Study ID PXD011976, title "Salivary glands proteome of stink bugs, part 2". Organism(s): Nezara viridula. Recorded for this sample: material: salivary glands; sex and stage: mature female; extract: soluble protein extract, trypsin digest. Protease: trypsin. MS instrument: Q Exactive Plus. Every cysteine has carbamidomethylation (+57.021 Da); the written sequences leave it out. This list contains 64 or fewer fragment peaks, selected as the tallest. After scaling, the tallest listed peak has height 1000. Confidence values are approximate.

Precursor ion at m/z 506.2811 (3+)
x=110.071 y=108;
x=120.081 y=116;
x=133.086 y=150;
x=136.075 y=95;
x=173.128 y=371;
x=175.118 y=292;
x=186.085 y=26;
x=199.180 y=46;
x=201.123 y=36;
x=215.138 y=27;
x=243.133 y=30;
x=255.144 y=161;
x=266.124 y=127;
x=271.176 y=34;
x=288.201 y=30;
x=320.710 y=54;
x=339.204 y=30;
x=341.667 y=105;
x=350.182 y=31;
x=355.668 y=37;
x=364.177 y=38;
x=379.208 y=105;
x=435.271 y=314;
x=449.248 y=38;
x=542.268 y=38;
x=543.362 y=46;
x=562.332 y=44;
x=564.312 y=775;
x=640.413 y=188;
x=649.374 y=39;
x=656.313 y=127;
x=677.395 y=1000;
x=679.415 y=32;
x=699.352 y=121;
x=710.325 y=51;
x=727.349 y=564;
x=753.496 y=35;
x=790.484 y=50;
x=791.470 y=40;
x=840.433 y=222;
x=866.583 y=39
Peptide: GAHIYNALIEFIR
Assignment confidence: confident, 99%
Modified residues: none
Molecular formula: C71H109N19O18
Intensity explained: 75%
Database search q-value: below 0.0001
Neutral mass: 1515.821 Da
Order taken from the database: G1-H3
Peak assignments: y1 = 175.118, y2 = 288.201, y3 = 435.271, y4 = 564.312, y5 = 677.395, y5++ = 339.204, y6 = 790.484, b3 = 266.124, b4 = 379.208, b5 = 542.268, b6 = 656.313, b7 = 727.349, b7++ = 364.177, b8 = 840.433, y2-NH3 = 271.176, b7-NH3 = 710.325, b7-NH3++ = 355.668, a7 = 699.352, int(NA) = 186.085, int(IE-CO) = 215.138, int(IE) = 243.133, H immonium = 110.071, F immonium = 120.081, Y immonium = 136.075